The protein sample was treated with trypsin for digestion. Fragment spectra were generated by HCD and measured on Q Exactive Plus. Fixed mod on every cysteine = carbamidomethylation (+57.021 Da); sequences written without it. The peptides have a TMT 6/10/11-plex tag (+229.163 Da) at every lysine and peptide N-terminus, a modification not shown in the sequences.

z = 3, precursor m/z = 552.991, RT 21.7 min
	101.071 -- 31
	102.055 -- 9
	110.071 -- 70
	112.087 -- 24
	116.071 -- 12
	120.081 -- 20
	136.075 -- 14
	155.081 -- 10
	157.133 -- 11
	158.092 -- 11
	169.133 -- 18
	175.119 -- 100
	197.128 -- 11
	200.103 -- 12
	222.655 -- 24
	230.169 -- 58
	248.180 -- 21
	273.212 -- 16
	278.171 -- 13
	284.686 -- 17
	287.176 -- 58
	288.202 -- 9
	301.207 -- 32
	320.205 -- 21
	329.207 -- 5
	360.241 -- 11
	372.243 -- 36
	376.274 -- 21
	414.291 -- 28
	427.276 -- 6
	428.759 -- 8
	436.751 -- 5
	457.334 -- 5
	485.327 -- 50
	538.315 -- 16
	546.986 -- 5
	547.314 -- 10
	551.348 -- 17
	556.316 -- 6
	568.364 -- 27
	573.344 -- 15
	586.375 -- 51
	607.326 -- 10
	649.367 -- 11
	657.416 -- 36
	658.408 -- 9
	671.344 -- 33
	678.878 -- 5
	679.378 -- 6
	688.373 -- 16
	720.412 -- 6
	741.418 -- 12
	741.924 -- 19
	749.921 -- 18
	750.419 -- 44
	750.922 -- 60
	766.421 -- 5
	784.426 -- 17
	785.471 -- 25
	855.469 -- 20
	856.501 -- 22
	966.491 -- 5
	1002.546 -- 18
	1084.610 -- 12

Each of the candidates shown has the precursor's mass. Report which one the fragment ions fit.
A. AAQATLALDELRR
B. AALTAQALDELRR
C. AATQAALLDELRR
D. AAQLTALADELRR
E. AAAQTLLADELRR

The answer is AALTAQALDELRR, option B. b and y ions that find a matching peak: 13 for A, 16 for B, 11 for C, 12 for D and 12 for E.

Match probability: 0.99
Peak identities:
| m/z | ion |
|---|---|
| 101.071 | imm Q |
| 102.055 | imm E |
| 112.087 | imm R-17 |
| 158.092 | y1-17 |
| 175.119 | y1 |
| 200.103 | internal-AQ |
| 222.655 | y3^2+ |
| 230.169 | cleaved tag |
| 273.212 | a1 |
| 278.171 | y4-18^2+ |
| 287.176 | y4^2+ |
| 301.207 | b1 |
| 372.243 | b2 |
| 427.276 | y3-17 |
| 436.751 | y7^2+ |
| 457.334 | a3 |
| 485.327 | b3 |
| 546.986 | parent-18^3+ |
| 547.314 | parent-17^3+ |
| 556.316 | y4-17 |
| 568.364 | b4-18 |
| 573.344 | y4 |
| 586.375 | b4 |
| 657.416 | b5 |
| 671.344 | y5-17 |
| 678.878 | y12^2+ |
| 679.378 | y12^2+ 13C |
| 688.373 | y5 |
| 741.924 | b12^2+ |
| 784.426 | y6-17 |
| 785.471 | b6 |
| 855.469 | y7-17 |
| 856.501 | b7 |
| 1084.610 | b9 |